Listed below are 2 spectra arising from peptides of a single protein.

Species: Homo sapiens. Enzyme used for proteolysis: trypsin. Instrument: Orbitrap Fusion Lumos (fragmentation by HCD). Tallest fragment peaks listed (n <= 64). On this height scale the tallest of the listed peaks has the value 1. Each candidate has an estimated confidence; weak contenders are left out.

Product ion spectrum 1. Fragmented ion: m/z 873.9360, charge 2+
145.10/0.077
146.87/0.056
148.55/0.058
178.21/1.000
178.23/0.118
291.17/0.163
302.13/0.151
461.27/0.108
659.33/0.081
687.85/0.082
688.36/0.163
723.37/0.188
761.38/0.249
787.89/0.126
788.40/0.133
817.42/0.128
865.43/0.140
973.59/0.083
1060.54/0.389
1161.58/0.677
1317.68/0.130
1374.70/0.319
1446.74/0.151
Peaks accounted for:
y3	291.17
y5	461.27
y8	761.38
y10	1060.54
y11	1161.58
y13	1317.68
y14	1374.70
y14++	687.85
y15++	723.37
y16++	787.89
b3	302.13
a2	145.10
y16++ isotope	788.40
Ranking:
1) TAEAGGVTGK(+114.04)GQDGIGSK, 99%

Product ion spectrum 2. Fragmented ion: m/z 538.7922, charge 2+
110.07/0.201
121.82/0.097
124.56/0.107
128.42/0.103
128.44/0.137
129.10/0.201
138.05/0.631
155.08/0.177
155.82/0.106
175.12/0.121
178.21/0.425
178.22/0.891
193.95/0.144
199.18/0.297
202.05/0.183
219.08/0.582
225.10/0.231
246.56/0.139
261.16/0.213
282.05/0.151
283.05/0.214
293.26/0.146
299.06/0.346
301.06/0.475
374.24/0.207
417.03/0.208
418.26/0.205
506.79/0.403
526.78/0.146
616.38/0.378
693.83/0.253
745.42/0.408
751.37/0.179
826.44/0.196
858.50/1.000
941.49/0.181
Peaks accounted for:
y3	261.16
y4	374.24
y5	616.38
y6	745.42
y7	858.50
b2	219.08
y1-H2O	129.10
b2-CH4SO	155.08
precursor-CH4SO++	506.79
Ranking:
1) AM(+15.99)IEK(+114.04)LGGK, 99%

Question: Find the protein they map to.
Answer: Poly [ADP-ribose] polymerase 1 (PARP1, P09874).

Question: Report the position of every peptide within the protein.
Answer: TAEAGGVTGKGQDGIGSK (88-105), AMIEKLGGK (410-418).

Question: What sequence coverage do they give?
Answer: 3% of the sequence (27 out of 1014 residues).